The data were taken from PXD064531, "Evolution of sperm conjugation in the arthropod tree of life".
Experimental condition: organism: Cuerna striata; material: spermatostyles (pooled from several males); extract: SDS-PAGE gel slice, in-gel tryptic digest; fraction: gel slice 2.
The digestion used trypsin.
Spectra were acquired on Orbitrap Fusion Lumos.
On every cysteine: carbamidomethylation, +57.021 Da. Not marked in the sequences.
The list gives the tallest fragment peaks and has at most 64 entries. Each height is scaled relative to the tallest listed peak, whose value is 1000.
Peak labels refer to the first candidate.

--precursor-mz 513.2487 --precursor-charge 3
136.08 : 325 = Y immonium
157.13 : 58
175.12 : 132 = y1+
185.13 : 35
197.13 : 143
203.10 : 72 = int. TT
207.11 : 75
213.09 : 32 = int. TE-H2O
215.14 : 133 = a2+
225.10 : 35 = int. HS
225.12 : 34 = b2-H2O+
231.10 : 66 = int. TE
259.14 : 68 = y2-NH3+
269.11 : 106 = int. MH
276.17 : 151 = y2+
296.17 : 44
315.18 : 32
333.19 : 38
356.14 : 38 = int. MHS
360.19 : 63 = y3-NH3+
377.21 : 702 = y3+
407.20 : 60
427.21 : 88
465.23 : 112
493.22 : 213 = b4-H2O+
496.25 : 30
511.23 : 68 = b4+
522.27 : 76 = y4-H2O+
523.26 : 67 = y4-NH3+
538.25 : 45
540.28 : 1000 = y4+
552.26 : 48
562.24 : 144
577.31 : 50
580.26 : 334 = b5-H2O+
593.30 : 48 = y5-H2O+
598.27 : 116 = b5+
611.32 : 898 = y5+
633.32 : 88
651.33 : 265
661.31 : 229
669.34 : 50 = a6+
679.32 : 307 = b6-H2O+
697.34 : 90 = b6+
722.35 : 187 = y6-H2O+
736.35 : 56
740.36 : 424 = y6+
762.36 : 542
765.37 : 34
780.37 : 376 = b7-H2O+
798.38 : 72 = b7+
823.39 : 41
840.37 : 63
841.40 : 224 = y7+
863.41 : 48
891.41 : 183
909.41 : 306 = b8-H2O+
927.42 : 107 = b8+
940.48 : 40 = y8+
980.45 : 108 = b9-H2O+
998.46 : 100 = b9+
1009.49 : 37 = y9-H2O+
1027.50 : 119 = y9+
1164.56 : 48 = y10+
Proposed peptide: EIMHSVTEAYTTR
Probability correct: 99%
Not ruled out: none
Modifications: none; Calculated monoisotopic mass: 1536.7242 Da; Mass error: +0.0 ppm; Explained intensity: 74%; Precursor neutral mass: 1536.724 Da; Order not fixed by the main ion series: E1-M3